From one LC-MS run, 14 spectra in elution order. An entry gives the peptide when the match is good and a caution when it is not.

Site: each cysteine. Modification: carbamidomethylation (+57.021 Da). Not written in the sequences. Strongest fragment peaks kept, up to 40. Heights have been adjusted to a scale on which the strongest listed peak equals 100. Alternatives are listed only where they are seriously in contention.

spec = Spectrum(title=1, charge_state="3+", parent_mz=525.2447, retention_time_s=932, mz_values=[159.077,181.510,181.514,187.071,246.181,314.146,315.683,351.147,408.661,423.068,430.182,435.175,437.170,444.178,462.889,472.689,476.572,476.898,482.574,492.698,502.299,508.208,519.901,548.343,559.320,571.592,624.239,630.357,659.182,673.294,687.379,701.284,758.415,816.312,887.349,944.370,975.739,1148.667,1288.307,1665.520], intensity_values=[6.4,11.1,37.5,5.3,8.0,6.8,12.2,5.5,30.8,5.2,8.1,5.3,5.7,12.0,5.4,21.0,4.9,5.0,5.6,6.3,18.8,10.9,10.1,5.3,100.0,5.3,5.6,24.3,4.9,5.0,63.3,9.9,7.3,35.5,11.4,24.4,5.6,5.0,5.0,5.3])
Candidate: AGRDDGEDAGAGGGAAVK (90%)
Peak annotations: y(2) +VK at 246.181; y(6) at 502.299; y(7) +G at 559.320; y(8) +A at 630.357; y(8)++ at 315.683; y(9) +G at 687.379; y(10) +A at 758.415; b(7) at 701.284; b(7)++ at 351.147; b(8) +D at 816.312; b(8)++ at 408.661; b(9) +A at 887.349; b(9)++ at 444.178; b(10) +G at 944.370; b(10)++ at 472.689; b(11)++ +A at 508.208; b(9)-H2O++ at 435.175; a(7) at 673.294; int. GE-CO at 159.077; int. GE at 187.071

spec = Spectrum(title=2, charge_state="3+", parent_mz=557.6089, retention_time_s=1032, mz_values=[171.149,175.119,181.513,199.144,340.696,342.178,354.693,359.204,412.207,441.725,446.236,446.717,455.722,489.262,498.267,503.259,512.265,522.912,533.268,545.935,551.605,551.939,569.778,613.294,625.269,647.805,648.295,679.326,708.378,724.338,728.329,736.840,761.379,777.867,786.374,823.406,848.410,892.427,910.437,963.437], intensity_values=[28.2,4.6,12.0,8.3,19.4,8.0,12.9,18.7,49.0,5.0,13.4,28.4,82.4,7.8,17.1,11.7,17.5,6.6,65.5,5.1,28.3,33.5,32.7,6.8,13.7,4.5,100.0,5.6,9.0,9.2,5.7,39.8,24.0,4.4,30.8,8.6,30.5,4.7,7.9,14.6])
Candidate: VVDRTHDSIDSSPSR (99%)
Peak annotations: y(1) +R at 175.119; y(3) +PS at 359.204; y(4) +S at 446.236; y(5) +S at 533.268; y(6) +D at 648.295; y(7) +I at 761.379; y(8) +S at 848.410; y(9) +D at 963.437; y(12)++ +RTH at 679.326; y(13)++ +D at 736.840; y(14)++ +V at 786.374; b(2) +VV at 199.144; b(6) at 708.378; b(6)++ at 354.693; b(7) +D at 823.406; b(7)++ at 412.207; b(8) +S at 910.437; b(8)++ at 455.722; b(9)++ +I at 512.265; b(10)++ +D at 569.778; b(11)++ +S at 613.294; y(3)-NH3 at 342.178; y(13)-NH3++ at 728.329; y(14)-NH3++ at 777.867; b(8)-H2O at 892.427; b(8)-H2O++ at 446.717; b(9)-H2O++ at 503.259; b(12)-H2O++ at 647.805; a(2) at 171.149; precursor-H2O+++ at 551.605; precursor-H2O+++ isotope at 551.939

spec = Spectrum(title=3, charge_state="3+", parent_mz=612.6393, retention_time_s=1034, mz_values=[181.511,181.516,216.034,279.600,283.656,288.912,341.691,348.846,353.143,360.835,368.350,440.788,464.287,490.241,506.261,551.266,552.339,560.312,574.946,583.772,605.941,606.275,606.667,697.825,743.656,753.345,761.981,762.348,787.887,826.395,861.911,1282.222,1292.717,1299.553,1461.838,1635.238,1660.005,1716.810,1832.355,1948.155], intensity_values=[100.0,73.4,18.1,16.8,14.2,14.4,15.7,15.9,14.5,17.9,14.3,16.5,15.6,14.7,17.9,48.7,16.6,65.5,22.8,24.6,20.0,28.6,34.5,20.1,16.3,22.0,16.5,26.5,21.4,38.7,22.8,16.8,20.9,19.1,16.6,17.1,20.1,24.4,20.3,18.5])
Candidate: IAKEVESGQHNHPFDK (90%)
Peak annotations: y(4) at 506.261; y(10)++ at 583.772; y(12)++ +VE at 697.825; y(13)++ +E at 762.348; y(14)++ +K at 826.395; y(14)+++ at 551.266; y(15)++ +A at 861.911; y(15)+++ at 574.946; b(14)++ at 787.887; y(13)-H2O++ at 753.345

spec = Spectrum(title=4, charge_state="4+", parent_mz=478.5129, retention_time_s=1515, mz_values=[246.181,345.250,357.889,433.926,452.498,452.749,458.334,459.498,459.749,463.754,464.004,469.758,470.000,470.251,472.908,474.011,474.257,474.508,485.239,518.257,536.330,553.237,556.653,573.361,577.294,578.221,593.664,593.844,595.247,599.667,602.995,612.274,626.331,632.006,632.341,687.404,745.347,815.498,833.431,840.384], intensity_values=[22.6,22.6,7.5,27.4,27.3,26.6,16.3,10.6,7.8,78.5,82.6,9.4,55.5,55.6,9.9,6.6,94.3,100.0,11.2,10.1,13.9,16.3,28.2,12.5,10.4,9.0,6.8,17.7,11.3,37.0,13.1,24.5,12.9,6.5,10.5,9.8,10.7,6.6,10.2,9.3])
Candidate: NERPDLDKQKNDLVVK (99%)
Peak annotations: y(2) +VK at 246.181; y(3) +V at 345.250; y(4) +L at 458.334; y(5) +D at 573.361; y(6) +N at 687.404; y(7) +K at 815.498; y(9)++ +KQ at 536.330; y(9)+++ at 357.889; y(10)++ +D at 593.844; y(11)+++ +L at 433.926; y(14)+++ +RPD at 556.653; y(15)+++ +E at 599.667; b(5) at 612.274; b(7) +LD at 840.384; b(12)+++ at 485.239; b(14)++ +LV at 833.431; b(5)-NH3 at 595.247; precursor-H2O++++ at 474.011; precursor-NH3++++ at 474.257; precursor-NH3++++ isotope at 474.508

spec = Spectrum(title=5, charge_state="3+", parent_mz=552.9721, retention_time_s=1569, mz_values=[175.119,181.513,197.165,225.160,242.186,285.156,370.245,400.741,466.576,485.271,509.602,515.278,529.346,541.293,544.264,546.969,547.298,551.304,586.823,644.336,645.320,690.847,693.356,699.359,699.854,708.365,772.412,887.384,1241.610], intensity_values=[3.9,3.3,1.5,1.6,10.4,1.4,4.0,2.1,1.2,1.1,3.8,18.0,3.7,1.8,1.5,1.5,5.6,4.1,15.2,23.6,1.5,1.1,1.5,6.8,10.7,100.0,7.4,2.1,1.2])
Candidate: LKQDAATERDQLLR (99%)
Peak annotations: y(1) +R at 175.119; y(4) +QLL at 529.346; y(6)++ +RD at 400.741; y(9)++ +ATE at 551.304; y(10)++ +A at 586.823; y(11)++ +D at 644.336; y(12)++ +Q at 708.365; y(13)++ +K at 772.412; y(13)+++ at 515.278; b(2) +LK at 242.186; b(3) +Q at 370.245; b(4) +D at 485.271; y(12)-H2O++ at 699.359; y(12)-NH3++ at 699.854; b(2)-NH3 at 225.160; precursor-H2O+++ at 546.969; precursor-NH3+++ at 547.298

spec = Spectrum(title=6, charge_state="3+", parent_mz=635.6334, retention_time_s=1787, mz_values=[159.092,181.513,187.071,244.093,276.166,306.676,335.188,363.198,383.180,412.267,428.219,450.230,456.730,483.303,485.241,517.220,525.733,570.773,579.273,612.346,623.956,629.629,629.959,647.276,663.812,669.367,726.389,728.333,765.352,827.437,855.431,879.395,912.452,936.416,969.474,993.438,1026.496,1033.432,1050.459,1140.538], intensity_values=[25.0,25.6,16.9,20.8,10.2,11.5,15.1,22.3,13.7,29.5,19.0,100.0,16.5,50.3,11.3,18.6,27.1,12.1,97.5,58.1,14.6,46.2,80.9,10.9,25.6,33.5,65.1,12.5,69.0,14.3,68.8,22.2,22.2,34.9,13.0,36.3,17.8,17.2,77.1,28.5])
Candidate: RAALAEGGEGGGNWESSTR (99%)
Peak annotations: y(2) +TR at 276.166; y(3) +S at 363.198; y(4) +S at 450.230; y(5) +E at 579.273; y(6) +W at 765.352; y(6)++ at 383.180; y(7) +N at 879.395; y(8) +G at 936.416; y(9) +G at 993.438; y(10) +G at 1050.459; y(10)++ at 525.733; y(13)++ +GGE at 647.276; b(4) at 412.267; b(5) +A at 483.303; b(6) +E at 612.346; b(6)++ at 306.676; b(7) +G at 669.367; b(7)++ at 335.188; b(8) +G at 726.389; b(9) +E at 855.431; b(9)++ at 428.219; b(10) +G at 912.452; b(10)++ at 456.730; b(11) +G at 969.474; b(11)++ at 485.241; b(12) +G at 1026.496; b(13) +N at 1140.538; b(13)++ at 570.773; b(14)++ +W at 663.812; b(15)++ +E at 728.333; y(10)-NH3 at 1033.432; y(10)-NH3++ at 517.220; a(9) at 827.437; precursor-H2O+++ at 629.629; precursor-NH3+++ at 629.959; int. EG at 187.071; int. EGG at 244.093; imm. W at 159.092

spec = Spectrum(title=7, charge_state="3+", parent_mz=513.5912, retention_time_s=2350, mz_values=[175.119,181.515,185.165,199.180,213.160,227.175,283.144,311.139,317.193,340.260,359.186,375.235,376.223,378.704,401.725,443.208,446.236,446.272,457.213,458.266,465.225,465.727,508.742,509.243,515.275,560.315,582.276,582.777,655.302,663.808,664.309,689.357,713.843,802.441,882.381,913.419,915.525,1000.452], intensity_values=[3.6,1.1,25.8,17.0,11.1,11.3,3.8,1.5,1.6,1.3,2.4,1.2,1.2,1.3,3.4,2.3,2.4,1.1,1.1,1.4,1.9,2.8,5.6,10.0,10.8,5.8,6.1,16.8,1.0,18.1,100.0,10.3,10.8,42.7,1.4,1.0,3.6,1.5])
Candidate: LVYFSPDRDEAAR (99%)
Peak annotations: y(1) +R at 175.119; y(3) +AA at 317.193; y(4) +E at 446.236; y(6)++ +RD at 359.186; y(8)++ +PD at 465.225; y(9)++ +S at 508.742; y(10)++ +F at 582.276; y(11)++ +Y at 663.808; b(2) +LV at 213.160; b(3) +Y at 376.223; a(2) at 185.165

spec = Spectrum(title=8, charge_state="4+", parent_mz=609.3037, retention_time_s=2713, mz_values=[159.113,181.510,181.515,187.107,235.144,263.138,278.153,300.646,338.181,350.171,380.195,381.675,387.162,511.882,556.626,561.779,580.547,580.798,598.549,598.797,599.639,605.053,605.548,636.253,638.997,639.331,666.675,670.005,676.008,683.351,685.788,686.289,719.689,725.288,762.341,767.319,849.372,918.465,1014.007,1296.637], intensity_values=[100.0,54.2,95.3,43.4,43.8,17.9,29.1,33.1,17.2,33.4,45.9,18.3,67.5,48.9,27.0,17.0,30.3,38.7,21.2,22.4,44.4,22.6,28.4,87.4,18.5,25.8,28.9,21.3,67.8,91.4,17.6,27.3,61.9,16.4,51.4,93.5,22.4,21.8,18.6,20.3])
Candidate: DRDGRPAVRDPTFLAETQMMK (65%)
Peak annotations: y(2) +MK at 278.153; y(11) at 1296.637; y(18)+++ at 683.351; y(20)++++ +RD at 580.547; b(3) +DRD at 387.162; b(5)++ +GR at 300.646; b(10)+++ at 380.195; b(15)+++ at 556.626; b(16)+++ +E at 599.639; b(18)+++ +TQ at 676.008; b(19)+++ +M at 719.689; precursor-NH3++++ at 605.053; y(20)++++ isotope at 580.798

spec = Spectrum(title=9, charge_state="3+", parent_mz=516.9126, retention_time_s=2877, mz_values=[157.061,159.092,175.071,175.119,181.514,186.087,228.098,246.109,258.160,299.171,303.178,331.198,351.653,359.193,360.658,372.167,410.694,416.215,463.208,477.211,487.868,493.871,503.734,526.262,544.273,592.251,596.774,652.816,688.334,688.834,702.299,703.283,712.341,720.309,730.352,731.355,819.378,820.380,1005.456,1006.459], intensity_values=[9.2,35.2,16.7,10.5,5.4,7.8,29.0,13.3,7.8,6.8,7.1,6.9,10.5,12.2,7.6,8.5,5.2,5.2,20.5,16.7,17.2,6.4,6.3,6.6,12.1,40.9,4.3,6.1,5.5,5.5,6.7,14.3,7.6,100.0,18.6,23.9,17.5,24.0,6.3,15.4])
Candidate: SSALGQWVQECQR (99%)
Peak annotations: y(1) +R at 175.119; y(2) +Q at 303.178; y(3) +C at 463.208; y(4) +E at 592.251; y(5) +Q at 720.309; y(5)++ at 360.658; y(6) +V at 819.378; y(7) +W at 1005.456; y(12)++ at 731.355; b(2) +SS at 175.071; b(3) +A at 246.109; b(4) +L at 359.193; b(5) +G at 416.215; b(6) +Q at 544.273; b(7) +W at 730.352; y(5)-H2O at 702.299; y(5)-NH3 at 703.283; y(5)-H2O++ at 351.653; b(2)-H2O at 157.061; b(3)-H2O at 228.098; b(6)-H2O at 526.262; b(7)-H2O at 712.341; a(4) at 331.198; int. GQ at 186.087; int. LGQ at 299.171; int. GQW at 372.167; imm. W at 159.092

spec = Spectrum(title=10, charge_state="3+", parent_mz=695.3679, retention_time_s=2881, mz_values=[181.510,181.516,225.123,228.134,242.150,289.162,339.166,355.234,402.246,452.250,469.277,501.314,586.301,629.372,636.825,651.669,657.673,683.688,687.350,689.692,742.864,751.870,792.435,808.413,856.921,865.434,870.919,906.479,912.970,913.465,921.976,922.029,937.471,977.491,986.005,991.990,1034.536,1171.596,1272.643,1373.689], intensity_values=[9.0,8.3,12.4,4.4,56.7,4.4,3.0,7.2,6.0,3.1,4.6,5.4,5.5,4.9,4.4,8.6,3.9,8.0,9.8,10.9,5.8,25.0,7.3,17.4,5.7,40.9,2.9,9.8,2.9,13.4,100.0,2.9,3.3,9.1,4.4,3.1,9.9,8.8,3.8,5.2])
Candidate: LQLNLETTHQNYQVINR (99%)
Peak annotations: y(2) +NR at 289.162; y(3) +I at 402.246; y(4) +V at 501.314; y(5) +Q at 629.372; y(6) +Y at 792.435; y(7) +N at 906.479; y(8) +Q at 1034.536; y(9) +H at 1171.596; y(9)++ at 586.301; y(10) +T at 1272.643; y(10)++ at 636.825; y(11) +T at 1373.689; y(11)++ at 687.350; y(12)++ +E at 751.870; y(13)++ +L at 808.413; y(14)++ +N at 865.434; y(15)++ +L at 921.976; y(16)++ +Q at 986.005; y(16)+++ at 657.673; b(2) +LQ at 242.150; b(3) +L at 355.234; b(4) +N at 469.277; y(12)-H2O++ at 742.864; y(14)-NH3++ at 856.921; y(15)-H2O++ at 912.970; y(15)-NH3++ at 913.465; y(16)-NH3++ at 977.491; b(2)-NH3 at 225.123; b(4)-NH3 at 452.250; precursor-NH3+++ at 689.692; int. LN at 228.134

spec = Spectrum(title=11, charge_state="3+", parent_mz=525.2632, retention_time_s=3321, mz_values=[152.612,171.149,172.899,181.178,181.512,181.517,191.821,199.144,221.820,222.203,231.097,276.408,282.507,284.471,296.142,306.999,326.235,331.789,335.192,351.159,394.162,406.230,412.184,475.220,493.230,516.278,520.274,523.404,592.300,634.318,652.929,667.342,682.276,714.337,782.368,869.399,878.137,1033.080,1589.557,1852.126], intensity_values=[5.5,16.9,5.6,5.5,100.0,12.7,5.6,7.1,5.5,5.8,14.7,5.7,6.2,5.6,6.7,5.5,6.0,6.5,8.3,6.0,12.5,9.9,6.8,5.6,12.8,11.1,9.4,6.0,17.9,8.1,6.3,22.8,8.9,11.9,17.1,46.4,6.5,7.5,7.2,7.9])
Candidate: VVTEYLSDFNATSK (99%)
Peak annotations: y(3) +TSK at 335.192; y(4) +A at 406.230; y(5) +N at 520.274; y(6) +F at 667.342; y(7) +D at 782.368; y(8) +S at 869.399; b(2) +VV at 199.144; b(5) +TEY at 592.300; a(2) at 171.149; int. TEY at 394.162; int. VTEY at 493.230

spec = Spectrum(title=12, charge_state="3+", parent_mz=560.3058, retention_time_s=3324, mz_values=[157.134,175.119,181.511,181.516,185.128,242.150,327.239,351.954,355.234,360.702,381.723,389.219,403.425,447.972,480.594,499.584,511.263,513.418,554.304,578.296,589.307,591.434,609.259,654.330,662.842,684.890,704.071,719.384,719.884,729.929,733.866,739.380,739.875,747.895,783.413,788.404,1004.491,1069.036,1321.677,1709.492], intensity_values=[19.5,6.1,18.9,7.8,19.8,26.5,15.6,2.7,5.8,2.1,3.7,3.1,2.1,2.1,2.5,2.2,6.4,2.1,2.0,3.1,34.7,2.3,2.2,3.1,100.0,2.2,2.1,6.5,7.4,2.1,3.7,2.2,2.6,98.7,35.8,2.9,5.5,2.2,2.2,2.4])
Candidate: LAGIFGVSGDRNAVFR (99%)
Peak annotations: y(1) +R at 175.119; y(6)++ at 381.723; y(9)++ +SGD at 511.263; y(11)++ +GV at 589.307; y(12)++ +F at 662.842; y(13)++ +I at 719.384; y(14)++ +G at 747.895; y(15)++ +A at 783.413; b(2) +LA at 185.128; b(3) +G at 242.150; b(4) +I at 355.234; y(9)-NH3 at 1004.491; y(12)-NH3++ at 654.330; y(14)-NH3++ at 739.380; a(2) at 157.134; a(4) at 327.239; precursor-H2O+++ at 554.304; int. AGIF at 389.219; y(13)++ isotope at 719.884; y(14)-NH3++ isotope at 739.875

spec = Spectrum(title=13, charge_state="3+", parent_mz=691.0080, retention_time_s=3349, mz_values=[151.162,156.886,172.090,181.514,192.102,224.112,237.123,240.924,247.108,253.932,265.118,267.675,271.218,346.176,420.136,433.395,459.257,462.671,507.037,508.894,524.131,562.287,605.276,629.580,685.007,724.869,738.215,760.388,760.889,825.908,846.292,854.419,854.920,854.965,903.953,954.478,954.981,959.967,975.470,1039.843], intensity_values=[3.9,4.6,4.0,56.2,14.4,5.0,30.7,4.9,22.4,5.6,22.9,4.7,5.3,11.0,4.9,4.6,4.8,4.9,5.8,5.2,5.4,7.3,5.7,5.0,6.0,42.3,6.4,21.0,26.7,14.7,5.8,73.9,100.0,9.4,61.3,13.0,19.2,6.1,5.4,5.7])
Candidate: YTVGMAPVELRDQYLCR (90%)
Peak annotations: y(8)++ at 562.287; y(11)++ +PVE at 724.869; y(12)++ +A at 760.388; y(13)++ +M at 825.908; y(14)++ +G at 854.419; y(15)++ +V at 903.953; y(16)++ +T at 954.478; b(2) +YT at 265.118; b(2)-H2O at 247.108; b(3)-H2O at 346.176; b(6)-H2O at 605.276; a(2) at 237.123; precursor-H2O+++ at 685.007; y(12)++ isotope at 760.889; y(14)++ isotope at 854.920; y(16)++ isotope at 954.981

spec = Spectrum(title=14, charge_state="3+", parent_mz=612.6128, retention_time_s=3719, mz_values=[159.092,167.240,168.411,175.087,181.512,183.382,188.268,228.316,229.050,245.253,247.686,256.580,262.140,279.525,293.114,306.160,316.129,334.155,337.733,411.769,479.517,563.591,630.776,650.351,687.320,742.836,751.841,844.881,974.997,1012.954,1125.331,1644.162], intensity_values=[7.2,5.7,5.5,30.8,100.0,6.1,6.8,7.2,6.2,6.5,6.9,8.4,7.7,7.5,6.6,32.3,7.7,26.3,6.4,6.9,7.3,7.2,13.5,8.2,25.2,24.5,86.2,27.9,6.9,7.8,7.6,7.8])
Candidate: FWELDQDHDFQLDK (90%)
Peak annotations: y(2) +DK at 262.140; y(5) +FQL at 650.351; y(10)++ at 630.776; y(11)++ +L at 687.320; y(12)++ +E at 751.841; y(13)++ +W at 844.881; y(13)+++ at 563.591; b(2) +FW at 334.155; y(12)-H2O++ at 742.836; a(2) at 306.160; int. WE at 316.129; imm. W at 159.092

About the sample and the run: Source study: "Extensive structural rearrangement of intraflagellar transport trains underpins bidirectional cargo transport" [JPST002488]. Biological source: Chlamydomonas reinhardtii. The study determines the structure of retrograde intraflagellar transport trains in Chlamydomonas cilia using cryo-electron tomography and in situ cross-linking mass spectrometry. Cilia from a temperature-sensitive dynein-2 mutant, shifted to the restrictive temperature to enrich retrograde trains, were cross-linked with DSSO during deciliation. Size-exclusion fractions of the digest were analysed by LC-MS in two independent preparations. Sample conditions: strain: CC-4422 (dhc1b-3, mt+); genotype: dhc1b-3 temperature-sensitive dynein-2 heavy chain mutant; material: cilia; treatment: 34 °C for 10 hours, in situ DSSO cross-linking; medium: Tris-acetate-phosphate (TAP); extract: DSSO cross-linked peptides, size exclusion chromatography fraction; fraction: SEC B12. The protease here was trypsin. Recorded on Orbitrap Eclipse.